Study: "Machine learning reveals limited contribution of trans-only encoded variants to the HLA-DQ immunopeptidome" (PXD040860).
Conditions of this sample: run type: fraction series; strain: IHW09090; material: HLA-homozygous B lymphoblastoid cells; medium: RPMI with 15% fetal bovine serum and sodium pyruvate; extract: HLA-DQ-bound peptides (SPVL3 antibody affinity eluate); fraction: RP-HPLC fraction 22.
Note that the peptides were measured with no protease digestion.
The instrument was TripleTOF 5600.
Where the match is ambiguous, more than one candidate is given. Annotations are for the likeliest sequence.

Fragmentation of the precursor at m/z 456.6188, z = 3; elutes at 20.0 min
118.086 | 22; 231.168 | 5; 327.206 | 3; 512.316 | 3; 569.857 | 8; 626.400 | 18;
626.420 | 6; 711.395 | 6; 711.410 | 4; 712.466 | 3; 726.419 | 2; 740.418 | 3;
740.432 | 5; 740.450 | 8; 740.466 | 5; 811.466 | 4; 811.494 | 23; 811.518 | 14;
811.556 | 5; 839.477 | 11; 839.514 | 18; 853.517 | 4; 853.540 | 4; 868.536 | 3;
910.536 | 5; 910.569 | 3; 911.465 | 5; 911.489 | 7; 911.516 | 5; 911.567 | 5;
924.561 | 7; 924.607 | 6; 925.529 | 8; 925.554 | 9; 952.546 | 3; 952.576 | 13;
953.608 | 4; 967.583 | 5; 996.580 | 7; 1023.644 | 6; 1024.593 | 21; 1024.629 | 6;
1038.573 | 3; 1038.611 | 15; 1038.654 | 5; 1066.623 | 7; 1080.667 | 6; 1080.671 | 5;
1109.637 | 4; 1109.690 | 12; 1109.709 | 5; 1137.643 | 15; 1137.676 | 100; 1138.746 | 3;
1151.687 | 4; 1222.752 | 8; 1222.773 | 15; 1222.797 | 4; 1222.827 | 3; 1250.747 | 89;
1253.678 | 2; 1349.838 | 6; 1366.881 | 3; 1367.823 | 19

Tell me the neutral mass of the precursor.
1366.835 Da. Working: subtract the proton mass 1.00728 from the m/z, then multiply by 3.

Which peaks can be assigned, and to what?
118.086 is y1, 231.168 is y2, 327.206 is y4-H2O, 512.316 is b10++, 626.400 is b5, 740.450 is b7, 811.518 is a8, 839.514 is b8, 924.607 is a9, 952.576 is b9, 1023.644 is b10, 1080.667 is b11, 1137.676 is b12, 1222.773 is a13, 1250.747 is b13

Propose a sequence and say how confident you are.
RKEVLGGVIAGGLV [99%]

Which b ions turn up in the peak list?
b5, b7, b8, b9, b10, b11, b12 and b13.